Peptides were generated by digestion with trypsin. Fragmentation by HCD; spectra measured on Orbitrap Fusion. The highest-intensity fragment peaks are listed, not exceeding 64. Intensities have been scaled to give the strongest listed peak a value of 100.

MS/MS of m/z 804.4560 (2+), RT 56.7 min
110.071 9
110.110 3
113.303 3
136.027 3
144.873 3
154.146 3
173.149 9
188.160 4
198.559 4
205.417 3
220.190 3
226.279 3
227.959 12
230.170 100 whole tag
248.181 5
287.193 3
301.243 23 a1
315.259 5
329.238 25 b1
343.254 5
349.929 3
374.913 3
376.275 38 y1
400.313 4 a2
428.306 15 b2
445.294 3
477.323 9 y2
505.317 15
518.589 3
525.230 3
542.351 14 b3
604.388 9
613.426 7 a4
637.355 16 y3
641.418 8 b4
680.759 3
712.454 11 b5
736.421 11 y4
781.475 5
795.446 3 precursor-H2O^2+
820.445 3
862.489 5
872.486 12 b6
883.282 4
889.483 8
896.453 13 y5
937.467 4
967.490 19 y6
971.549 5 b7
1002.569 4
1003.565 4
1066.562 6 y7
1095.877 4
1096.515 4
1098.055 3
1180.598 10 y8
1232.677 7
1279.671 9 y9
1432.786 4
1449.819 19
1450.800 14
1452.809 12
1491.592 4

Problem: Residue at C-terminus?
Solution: K, lysine.

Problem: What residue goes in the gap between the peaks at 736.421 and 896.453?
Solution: They sit 160.032 apart, and that matches cysteine (C) with carbamidomethylation (residue mass 160.031).

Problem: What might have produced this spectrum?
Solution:
  [TMT6plex]-VVNVAC[Carbamidomethyl]VC[Carbamidomethyl]TK[TMT6plex] - 99%